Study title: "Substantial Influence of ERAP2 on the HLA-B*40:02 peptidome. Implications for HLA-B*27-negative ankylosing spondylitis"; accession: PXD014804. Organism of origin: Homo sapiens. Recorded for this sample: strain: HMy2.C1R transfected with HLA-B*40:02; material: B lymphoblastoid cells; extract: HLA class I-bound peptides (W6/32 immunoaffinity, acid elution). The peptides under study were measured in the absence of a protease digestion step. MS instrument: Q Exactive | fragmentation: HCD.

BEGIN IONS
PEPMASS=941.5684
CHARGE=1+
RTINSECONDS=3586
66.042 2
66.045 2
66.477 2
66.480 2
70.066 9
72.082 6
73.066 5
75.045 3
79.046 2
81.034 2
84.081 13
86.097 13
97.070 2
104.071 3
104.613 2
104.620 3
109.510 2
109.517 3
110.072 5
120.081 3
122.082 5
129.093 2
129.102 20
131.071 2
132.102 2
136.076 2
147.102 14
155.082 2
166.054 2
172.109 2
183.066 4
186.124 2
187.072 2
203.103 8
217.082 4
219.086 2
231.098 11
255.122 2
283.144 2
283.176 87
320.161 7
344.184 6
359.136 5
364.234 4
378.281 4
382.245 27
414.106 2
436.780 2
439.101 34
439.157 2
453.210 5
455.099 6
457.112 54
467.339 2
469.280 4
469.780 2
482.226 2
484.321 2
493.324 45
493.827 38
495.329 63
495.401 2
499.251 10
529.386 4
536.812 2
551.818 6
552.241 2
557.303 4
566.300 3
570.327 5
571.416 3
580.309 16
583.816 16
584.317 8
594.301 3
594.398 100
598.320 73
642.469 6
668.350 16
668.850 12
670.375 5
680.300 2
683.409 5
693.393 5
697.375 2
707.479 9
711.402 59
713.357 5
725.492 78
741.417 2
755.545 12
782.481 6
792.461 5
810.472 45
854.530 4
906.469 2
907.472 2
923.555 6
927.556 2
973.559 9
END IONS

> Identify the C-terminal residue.
Leucine or isoleucine (L/I)

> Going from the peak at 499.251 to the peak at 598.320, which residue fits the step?
Between the peaks lies a gap of 99.069, matching valine (V), for which the residue mass is 99.068.

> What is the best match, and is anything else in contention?
SEPGKVIVL
Confidence: 99%

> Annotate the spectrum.
70.066 immonium P, 72.082 immonium V, 84.081 immonium K-17, 86.097 immonium L/I, 132.102 y1, 217.082 b2, 283.176 PGK internal, 382.245 PGKV internal, 482.226 b5-17, 495.329 PGKVI internal, 499.251 b5, 570.327 a6, 571.416 y5, 580.309 b6-18, 594.398 PGKVIV internal, 598.320 b6, 683.409 a7, 693.393 b7-18, 711.402 b7, 725.492 y7, 782.481 a8, 792.461 b8-18, 810.472 b8, 854.530 y8, 923.555 precursor-18

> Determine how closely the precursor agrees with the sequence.
The error is +1.9 ppm, given a calculated m/z of 941.5666.